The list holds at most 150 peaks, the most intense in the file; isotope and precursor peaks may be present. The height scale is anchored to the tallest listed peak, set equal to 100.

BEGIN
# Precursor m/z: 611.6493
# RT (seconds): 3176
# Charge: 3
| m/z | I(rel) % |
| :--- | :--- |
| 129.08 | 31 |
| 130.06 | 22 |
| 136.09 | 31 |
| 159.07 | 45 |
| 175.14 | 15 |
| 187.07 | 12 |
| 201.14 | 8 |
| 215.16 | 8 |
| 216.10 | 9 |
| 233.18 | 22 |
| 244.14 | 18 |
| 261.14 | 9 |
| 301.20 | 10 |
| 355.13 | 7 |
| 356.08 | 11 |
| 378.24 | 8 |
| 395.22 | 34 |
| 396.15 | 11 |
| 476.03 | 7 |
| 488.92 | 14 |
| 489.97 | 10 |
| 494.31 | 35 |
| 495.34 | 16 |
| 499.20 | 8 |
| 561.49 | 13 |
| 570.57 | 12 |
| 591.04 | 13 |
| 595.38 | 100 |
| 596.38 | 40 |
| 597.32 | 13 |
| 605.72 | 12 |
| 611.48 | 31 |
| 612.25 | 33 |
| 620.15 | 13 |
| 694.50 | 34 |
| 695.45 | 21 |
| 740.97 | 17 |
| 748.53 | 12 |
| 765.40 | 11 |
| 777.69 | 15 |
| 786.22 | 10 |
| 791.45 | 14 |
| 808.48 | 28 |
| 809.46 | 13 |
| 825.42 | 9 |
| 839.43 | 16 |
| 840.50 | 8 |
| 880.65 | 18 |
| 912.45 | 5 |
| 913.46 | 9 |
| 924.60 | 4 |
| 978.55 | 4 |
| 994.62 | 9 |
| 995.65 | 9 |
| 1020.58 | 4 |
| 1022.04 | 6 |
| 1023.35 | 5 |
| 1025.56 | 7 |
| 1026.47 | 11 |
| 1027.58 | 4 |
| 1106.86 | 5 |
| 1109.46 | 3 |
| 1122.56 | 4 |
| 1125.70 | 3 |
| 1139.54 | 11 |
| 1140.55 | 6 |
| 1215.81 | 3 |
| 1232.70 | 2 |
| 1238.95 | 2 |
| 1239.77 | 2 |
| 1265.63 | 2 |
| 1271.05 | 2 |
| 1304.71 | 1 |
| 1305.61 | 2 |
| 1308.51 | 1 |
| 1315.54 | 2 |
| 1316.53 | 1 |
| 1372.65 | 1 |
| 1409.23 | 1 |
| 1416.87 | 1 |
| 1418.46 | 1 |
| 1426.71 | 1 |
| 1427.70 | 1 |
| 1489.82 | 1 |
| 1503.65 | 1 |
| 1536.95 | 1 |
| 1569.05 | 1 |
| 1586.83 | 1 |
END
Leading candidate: IFKETGYWNVTVYGR - very strong, 99%
PTMs: none; Mass error: +0.2 ppm; Share of listed intensity explained: 56%; Protein match: Unconventional myosin-X (Myo10, F8VQB6); Location: 1461-1475; Species: Mus musculus; Measured neutral mass: 1831.926 Da; Residues whose order the peaks leave open: I1-F2, K3-Y7, Y13-G14
Fragment assignments: y5 (595.38), immonium W (159.07), y5 13C (596.38), y4 (494.31), y3 (395.22), y6 (694.50), immonium Y (136.09), y7 (808.48), a2 (233.18), y4 13C (495.34), b7 (839.43), y1 (175.14), y7-NH3 (791.45), y8-H2O^2 (488.92), b10^2 (620.15), y7 13C (809.46), b9-H2O^2 (561.49), b9^2 or y9-H2O^2 (570.57), precursor-H2O^3 (605.72), y3 13C (396.15), b9 (1139.54), b2 (261.14), y8 (994.62), b7 13C (840.50), y2-NH3 (215.16), y3-NH3 (378.24), b8 (1025.56), b9-NH3 (1122.56)

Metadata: Origin (species): Mus musculus. Conditions of this sample: strain: TX1072 female embryonic stem cell line or derived clone; material: embryonic stem cell nuclear extract; extract: anti-FLAG immunoprecipitation, on-bead digest. Digestion was done with trypsin. Acquisition: HCD on Orbitrap Fusion. Fragment masses are of low resolution, good to about 0.5 m/z.